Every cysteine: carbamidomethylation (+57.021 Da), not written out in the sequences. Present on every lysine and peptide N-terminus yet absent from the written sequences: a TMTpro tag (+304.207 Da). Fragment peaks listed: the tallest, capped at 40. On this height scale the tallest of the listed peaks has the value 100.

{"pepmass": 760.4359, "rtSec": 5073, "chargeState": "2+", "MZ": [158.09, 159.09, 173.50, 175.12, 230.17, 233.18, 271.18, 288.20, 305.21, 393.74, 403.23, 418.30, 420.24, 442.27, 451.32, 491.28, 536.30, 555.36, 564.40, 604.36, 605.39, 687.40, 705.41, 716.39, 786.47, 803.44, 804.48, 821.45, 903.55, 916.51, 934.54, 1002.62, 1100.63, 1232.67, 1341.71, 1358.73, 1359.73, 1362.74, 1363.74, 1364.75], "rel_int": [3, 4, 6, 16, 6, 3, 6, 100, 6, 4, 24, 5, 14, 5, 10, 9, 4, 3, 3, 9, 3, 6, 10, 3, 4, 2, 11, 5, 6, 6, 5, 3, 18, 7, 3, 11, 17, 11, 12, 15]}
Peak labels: 158.09 is y1-NH3, 175.12 is y1, 271.18 is y2-NH3, 288.20 is y2, 305.21 is intact tag, 403.23 is y3, 420.24 is b1, 491.28 is b2, 604.36 is b3, 687.40 is b4-H2O, 705.41 is b4, 716.39 is y6, 786.47 is b5-H2O, 804.48 is b5, 903.55 is b6, 916.51 is y8, 1002.62 is b7, 1100.63 is y10, 1232.67 is b9
Best hit: DALTVVVDDLR
Confidence: very strong
Mods: only the fixed ones
Formula: C60[13C]7H115N15[15N]2O22
Intensity explained: 66%
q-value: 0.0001
Observed mass: 1518.857 Da
Residues whose order the peaks leave open: none

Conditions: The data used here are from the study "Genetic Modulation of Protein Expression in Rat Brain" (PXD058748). The sample was prepared from Rattus norvegicus. Recorded for this sample: material: whole brain. Digest: trypsin. The fragmentation method was HCD, and the measurements were made on Orbitrap Fusion.